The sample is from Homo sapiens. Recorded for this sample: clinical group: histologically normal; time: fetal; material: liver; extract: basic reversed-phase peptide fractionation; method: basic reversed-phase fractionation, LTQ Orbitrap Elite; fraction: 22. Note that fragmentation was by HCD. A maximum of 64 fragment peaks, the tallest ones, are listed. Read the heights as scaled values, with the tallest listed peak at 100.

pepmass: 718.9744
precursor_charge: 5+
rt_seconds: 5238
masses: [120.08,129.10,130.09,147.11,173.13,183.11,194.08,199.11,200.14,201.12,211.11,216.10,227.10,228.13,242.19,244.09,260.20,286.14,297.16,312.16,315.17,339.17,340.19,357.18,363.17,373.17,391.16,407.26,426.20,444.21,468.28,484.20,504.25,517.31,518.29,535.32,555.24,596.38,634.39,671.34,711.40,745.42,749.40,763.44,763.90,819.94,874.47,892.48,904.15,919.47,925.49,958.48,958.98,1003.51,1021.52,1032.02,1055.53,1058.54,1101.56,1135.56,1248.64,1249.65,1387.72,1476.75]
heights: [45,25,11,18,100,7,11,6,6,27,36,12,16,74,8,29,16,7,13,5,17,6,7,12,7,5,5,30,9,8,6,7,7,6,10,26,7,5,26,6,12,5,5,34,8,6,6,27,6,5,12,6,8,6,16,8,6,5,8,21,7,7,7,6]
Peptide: VQSLGDAFPELKKDPDM[+15.9949]VKDIINEEEVQFLK (high, 99%)
Mods: oxidation on M17
Explained intensity: 85%
Backbone bonds with an ion: 15 of 30
From protein: Alanine--tRNA ligase, cytoplasmic (AARS1, P49588)
Order not fixed by the main ion series: V1-Q2, L4-A7, F8-D14, P15-K19, D20-I21
Ion assignments: F immonium 120.08; y1-18 129.10; y1-17 130.09; y1 147.11; int(SL-28) 173.13; int(SL-18) 183.11; int(PE-28) 199.11; a2 200.14; int(SL) 201.12; b2-17 211.11; int(QS) 216.10; int(PE) 227.10; b2 228.13; y2-18 242.19; int(NE) 244.09; y2 260.20; int(LGD) 286.14; b3-18 297.16; b3 315.17; int(INE-18) 339.17; int(PEL) 340.19; int(INE) 357.18; int(SLGD) 373.17; int(GDAF) 391.16; y3 407.26; int(PELK) 468.28; int(EVQF) 504.25; y4-18 517.31; y4-17 518.29; y4 535.32; int(PELKK) 596.38; y5 634.39; b7 671.34; int(PELKKD) 711.40; y6-18 745.42; y6 763.44; y7-18 874.47; y7 892.48; y8-18 1003.51; y8 1021.52; y17^2 1032.02; y9 1135.56; y10 1248.64; y10 isotope 1249.65; y12 1476.75